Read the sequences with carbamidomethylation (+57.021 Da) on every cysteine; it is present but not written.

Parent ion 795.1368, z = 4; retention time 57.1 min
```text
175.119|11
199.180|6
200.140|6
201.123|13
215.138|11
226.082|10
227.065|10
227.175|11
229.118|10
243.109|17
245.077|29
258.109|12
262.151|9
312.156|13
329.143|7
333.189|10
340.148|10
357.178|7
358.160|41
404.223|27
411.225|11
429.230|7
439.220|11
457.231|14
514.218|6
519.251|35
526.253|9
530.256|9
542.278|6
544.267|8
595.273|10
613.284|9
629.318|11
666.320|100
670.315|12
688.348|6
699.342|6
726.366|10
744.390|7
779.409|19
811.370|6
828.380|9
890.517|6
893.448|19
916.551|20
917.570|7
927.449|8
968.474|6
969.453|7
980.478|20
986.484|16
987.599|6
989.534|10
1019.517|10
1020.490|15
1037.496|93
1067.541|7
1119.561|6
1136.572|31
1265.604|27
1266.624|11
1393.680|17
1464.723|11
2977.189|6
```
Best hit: EDIVSSLNQVESAVNQAQEVGSNIFDAASR, probability 0.99
Modifications: none
Precursor error: -1.3 ppm
Bond coverage: 20 of 29
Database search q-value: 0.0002
Protein: Calcium-sensing receptor (NbCAS, K7ZLE1)
Precursor neutral mass: 3176.518 Da
Fragment matches:
```text
175.119|11 y1
199.180|6 ?
200.140|6 ?
201.123|13 internal SL
215.138|11 ?
226.082|10 ?
227.065|10 b2-H2O
227.175|11 ?
229.118|10 internal DI
243.109|17 internal NQ
245.077|29 b2
258.109|12 internal QE
262.151|9 y2
312.156|13 ?
329.143|7 internal AQE
333.189|10 y3
340.148|10 b3-H2O
357.178|7 internal QVE
358.160|41 b3
404.223|27 y4
411.225|11 ?
429.230|7 ?
439.220|11 b4-H2O
457.231|14 b4
514.218|6 ?
519.251|35 y5
526.253|9 b5-H2O
530.256|9 ?
542.278|6 ?
544.267|8 b5
595.273|10 ?
613.284|9 b6-H2O
629.318|11 ?
666.320|100 y6
670.315|12 ?
688.348|6 ?
699.342|6 ?
726.366|10 b7-H2O
744.390|7 b7
779.409|19 y7
811.370|6 ?
828.380|9 ?
890.517|6 ?
893.448|19 y8
916.551|20 ?
917.570|7 ?
927.449|8 ?
968.474|6 b9-H2O
969.453|7 b9-NH3
980.478|20 y9
986.484|16 b9
987.599|6 ?
989.534|10 ?
1019.517|10 ?
1020.490|15 y10-NH3
1037.496|93 y10
1067.541|7 b10-H2O
1119.561|6 y11-NH3
1136.572|31 y11
1265.604|27 y12
1266.624|11 ?
1393.680|17 y13
1464.723|11 y14
2977.189|6 ?
```

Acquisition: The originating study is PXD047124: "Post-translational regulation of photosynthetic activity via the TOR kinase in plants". Source organism: Nicotiana benthamiana. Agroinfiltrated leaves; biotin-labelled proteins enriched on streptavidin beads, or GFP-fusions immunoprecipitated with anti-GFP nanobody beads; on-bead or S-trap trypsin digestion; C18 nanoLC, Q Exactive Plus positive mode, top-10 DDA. Conditions of this sample: material: leaf; treatment: biotin labelling; time: 2 h; extract: streptavidin enrichment of biotinylated proteins. Protease used: trypsin. The technique used to fragment the peptides was HCD.